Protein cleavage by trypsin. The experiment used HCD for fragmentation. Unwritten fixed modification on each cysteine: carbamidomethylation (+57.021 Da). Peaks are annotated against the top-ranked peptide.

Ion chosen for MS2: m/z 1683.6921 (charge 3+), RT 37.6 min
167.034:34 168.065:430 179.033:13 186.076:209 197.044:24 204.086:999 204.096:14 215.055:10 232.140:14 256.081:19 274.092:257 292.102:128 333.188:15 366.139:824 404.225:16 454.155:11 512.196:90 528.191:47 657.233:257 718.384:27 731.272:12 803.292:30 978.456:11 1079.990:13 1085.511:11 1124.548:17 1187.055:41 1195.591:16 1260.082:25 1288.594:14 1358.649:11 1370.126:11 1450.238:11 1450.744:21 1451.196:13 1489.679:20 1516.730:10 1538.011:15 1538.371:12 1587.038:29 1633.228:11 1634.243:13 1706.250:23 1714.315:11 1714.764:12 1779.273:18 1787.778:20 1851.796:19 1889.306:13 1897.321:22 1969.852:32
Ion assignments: HexNAc-2H2O oxonium = 168.065; HexNAc-H2O oxonium = 186.076; HexNAc oxonium = 204.086; y2 = 232.140; NeuAc-H2O oxonium = 274.092; NeuAc oxonium = 292.102; y3 = 333.188; HexHexNAc oxonium = 366.139; y4 = 404.225; HexHexNAcFuc oxonium = 512.196; Hex2HexNAc oxonium = 528.191; HexHexNAcNeuAc oxonium = 657.233; y7 = 718.384; y18++ = 978.456; Y0++ = 1085.511; y10 = 1124.548; Y1++ = 1187.055; y11 = 1195.591; Y1+Fuc++ = 1260.082; Y2++ = 1288.594; y12 = 1358.649; y14 = 1516.730
Sequence: ITPNNN(HexNAc5Hex7Fuc1NeuAc2)GTYACFVSNLATGR isolated at M+1
Reliability: 0.90
Molecular formula: C202H323N35O111S
Bond coverage: 9 of 19
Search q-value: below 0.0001
Order not fixed by the main ion series: I1-T2, P3-N6, G7-T8, C11-V13, S14-L16, G19-R20